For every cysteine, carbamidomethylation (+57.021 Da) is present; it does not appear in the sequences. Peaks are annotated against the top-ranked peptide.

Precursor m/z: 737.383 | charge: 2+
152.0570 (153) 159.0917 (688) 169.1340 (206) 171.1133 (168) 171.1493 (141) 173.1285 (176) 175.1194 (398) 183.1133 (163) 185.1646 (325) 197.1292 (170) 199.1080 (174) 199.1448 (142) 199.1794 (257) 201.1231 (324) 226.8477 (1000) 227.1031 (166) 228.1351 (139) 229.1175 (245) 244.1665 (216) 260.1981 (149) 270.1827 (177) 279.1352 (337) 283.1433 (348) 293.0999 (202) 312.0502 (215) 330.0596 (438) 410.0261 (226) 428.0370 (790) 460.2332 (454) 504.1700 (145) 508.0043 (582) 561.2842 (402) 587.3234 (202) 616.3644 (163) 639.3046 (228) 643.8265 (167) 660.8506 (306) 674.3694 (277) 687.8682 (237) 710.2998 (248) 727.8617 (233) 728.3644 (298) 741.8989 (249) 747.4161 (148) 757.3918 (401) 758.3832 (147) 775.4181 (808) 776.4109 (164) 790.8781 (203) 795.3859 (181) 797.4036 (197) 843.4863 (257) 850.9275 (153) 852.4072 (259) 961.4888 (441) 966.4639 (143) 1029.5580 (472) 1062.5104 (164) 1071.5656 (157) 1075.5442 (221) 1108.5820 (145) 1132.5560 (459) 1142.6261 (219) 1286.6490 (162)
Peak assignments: 775.4181 y7, 159.0917 imm(W), 1132.5560 y10, 460.2332 y4, 961.4888 y8, 561.2842 y5, 757.3918 y7-H2O, 175.1194 y1, 201.1231 a2, 728.3644 precursor-H2O++, 674.3694 y6, 229.1175 b2, 1075.5442 y9, 758.3832 y7-NH3
Candidate: IDIGNWTITPGMR (very strong, 99%)
PTMs: none; Formula: C65H104N18O19S; Theoretical neutral mass: 1472.7446 Da; Matched intensity: 31%; Cleavages seen: 9 of 12; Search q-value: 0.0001; Order not shown by the fragments: I1-D2, P10-M12

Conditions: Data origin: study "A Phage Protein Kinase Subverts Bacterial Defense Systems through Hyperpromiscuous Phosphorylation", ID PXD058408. Organism(s): Escherichia coli. Experimental condition: material: cells. The digest was prepared with trypsin. MS2 fragmentation method: HCD.